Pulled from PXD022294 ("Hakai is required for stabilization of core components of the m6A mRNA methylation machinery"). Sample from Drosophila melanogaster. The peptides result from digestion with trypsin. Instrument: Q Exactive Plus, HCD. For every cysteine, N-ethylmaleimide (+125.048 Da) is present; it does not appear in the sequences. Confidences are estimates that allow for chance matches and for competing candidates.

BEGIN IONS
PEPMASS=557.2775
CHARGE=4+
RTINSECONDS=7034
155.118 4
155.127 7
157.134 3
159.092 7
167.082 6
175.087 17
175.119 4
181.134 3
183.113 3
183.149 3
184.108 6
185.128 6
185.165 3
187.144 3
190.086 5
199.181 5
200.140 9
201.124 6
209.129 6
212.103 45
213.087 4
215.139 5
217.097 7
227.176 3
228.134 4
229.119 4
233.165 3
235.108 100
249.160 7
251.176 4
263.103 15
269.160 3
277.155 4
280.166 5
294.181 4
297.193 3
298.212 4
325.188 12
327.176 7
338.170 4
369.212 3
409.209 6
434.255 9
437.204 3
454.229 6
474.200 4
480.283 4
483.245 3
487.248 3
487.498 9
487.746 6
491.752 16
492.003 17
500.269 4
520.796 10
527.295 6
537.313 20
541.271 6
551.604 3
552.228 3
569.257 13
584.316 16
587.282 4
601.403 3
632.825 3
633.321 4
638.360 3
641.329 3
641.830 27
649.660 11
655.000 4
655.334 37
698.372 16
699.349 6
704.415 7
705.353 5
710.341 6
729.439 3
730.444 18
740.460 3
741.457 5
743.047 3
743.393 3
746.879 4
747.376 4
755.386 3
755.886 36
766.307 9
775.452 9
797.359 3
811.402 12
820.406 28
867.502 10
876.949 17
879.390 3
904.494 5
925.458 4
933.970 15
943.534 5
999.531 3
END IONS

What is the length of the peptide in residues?
Length: 19 residues.

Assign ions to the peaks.
| m/z | ion |
|---|---|
| 155.13 | y(1) |
| 327.18 | y(3) |
| 537.31 | y(5) |
| 269.16 | y(5) 2+ |
| 730.44 | y(7) |
| 867.50 | y(8) |
| 434.26 | y(8) 2+ |
| 527.30 | y(9) 2+ |
| 584.32 | y(10) 2+ |
| 641.83 | y(11) 2+ |
| 698.37 | y(12) 2+ |
| 755.89 | y(13) 2+ |
| 820.41 | y(14) 2+ |
| 876.95 | y(15) 2+ |
| 933.97 | y(16) 2+ |
| 655.33 | y(17) 3+ |
| 491.75 | y(17) 4+ |
| 263.10 | b(2) |
| 474.20 | b(4) |
| 587.28 | b(5) |
| 632.83 | y(11)-H2O 2+ |
| 633.32 | y(11)-NH3 2+ |
| 746.88 | y(13)-H2O 2+ |
| 747.38 | y(13)-NH3 2+ |
| 811.40 | y(14)-H2O 2+ |
| 925.46 | y(16)-NH3 2+ |
| 235.11 | a(2) |
| 184.11 | int PN-CO |
| 200.14 | int NI-CO |
| 201.12 | int DL-CO |
| 212.10 | int PN |
| 228.13 | int NI |
| 229.12 | int DL |
| 325.19 | int PNI |
| 454.23 | int PNIE |
| 569.26 | int PNIED |
| 159.09 | imm. W |
| 492.00 | y(17) 4+ isotope |

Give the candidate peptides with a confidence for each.
DFPNIEDLDNWHGK[Label:13C(6)15N(2)]PLGDK[Label:13C(6)15N(2)] 99%